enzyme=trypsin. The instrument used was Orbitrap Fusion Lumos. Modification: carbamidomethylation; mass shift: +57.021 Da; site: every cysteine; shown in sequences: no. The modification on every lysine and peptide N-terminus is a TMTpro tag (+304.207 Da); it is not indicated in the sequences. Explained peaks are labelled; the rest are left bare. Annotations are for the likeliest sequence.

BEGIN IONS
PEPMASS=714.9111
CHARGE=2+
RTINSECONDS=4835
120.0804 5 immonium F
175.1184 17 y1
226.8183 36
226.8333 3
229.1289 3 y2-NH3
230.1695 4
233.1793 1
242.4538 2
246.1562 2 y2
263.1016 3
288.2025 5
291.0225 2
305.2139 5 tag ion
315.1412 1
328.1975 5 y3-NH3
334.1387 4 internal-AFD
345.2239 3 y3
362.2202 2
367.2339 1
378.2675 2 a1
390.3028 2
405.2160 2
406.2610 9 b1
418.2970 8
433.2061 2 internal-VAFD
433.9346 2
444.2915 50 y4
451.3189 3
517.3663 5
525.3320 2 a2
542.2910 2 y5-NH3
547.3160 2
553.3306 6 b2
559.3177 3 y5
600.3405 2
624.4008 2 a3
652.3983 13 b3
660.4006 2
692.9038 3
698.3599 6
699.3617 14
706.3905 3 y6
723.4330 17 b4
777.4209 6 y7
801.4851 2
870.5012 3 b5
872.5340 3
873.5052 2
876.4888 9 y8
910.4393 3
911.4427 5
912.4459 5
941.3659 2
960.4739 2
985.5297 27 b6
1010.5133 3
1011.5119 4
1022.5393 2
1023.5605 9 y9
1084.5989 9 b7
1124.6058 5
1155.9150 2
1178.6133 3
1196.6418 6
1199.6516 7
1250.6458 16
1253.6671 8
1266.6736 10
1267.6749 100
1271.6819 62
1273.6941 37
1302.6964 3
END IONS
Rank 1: TFVAFDVVAR
ID confidence: 99%
PTMs: only the fixed ones
Theoretical neutral mass: 1427.8097 Da
Mass error: -1.5 ppm
Matched intensity: 35%
Backbone bonds with an ion: 9 of 9